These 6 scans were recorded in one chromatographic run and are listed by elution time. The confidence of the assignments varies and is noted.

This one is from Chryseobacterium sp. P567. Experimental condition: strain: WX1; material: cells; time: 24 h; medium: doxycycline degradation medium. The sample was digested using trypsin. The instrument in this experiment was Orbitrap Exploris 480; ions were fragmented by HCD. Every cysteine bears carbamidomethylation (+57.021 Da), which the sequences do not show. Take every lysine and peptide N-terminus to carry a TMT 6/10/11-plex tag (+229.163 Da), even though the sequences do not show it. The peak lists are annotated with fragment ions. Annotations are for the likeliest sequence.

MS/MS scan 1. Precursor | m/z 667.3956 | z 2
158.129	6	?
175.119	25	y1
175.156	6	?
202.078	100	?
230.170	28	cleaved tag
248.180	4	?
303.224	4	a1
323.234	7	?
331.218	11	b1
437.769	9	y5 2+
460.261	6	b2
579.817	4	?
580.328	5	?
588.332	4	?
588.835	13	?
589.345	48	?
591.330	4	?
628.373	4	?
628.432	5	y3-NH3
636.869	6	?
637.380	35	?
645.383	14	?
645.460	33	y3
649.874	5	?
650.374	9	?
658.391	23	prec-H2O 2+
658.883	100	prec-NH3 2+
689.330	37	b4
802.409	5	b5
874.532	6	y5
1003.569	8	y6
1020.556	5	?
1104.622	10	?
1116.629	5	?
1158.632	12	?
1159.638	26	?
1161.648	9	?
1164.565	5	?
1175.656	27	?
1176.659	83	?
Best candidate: TENDLKR, probability 0.60
Neutral mass: 1332.777 Da

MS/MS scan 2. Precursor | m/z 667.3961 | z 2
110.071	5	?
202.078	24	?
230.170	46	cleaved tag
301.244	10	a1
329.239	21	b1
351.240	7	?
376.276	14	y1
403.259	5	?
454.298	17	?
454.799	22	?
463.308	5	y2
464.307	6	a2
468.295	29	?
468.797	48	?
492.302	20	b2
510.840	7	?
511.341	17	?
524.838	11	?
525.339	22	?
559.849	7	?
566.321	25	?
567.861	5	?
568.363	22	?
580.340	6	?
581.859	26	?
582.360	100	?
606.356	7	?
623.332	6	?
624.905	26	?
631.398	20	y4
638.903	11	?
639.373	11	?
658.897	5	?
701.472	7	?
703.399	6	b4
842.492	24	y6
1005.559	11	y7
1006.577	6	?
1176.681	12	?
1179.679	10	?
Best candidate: VYPNPASK, probability 0.80
Neutral mass: 1332.778 Da

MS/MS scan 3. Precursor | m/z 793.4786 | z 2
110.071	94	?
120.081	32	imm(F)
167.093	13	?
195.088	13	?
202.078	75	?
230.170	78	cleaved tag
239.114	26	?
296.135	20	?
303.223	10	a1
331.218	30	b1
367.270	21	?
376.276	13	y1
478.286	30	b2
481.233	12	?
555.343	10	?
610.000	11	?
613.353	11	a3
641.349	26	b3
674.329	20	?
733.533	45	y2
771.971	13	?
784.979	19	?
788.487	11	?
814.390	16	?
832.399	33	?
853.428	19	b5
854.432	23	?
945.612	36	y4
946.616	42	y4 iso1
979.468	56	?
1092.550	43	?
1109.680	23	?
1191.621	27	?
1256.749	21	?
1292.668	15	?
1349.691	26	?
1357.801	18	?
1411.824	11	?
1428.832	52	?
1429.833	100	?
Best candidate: TFYPDKK, probability 0.85
Neutral mass: 1584.943 Da

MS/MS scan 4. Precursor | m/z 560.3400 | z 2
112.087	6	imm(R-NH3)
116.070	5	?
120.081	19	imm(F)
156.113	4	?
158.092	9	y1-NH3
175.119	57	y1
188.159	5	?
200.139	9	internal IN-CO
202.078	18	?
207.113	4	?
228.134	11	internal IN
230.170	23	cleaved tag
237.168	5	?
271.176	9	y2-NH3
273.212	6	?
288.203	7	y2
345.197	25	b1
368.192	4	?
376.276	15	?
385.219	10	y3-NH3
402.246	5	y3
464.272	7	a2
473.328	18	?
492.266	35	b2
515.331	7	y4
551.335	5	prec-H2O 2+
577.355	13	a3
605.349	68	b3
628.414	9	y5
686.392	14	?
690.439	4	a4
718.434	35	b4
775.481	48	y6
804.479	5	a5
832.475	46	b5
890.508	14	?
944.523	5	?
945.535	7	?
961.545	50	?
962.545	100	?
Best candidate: DFIINIR, probability 0.95
Neutral mass: 1118.665 Da

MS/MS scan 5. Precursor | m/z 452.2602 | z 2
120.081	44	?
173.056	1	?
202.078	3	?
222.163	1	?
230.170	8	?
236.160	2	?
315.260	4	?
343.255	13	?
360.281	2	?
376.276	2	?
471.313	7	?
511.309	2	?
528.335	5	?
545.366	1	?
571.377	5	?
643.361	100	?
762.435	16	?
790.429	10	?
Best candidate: not identified
Neutral mass: 902.506 Da

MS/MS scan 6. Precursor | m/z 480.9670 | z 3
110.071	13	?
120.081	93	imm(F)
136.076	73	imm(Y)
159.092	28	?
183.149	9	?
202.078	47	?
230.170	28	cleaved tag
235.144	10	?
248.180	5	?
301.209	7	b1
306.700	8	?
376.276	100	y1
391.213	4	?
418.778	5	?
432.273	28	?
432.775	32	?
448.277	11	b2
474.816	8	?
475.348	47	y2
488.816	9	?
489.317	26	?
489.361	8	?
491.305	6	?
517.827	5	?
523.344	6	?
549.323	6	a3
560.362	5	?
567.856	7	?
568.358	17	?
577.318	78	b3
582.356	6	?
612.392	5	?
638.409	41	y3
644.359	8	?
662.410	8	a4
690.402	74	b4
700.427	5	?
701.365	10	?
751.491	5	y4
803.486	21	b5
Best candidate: AFELIYVK, probability 0.98
Neutral mass: 1439.879 Da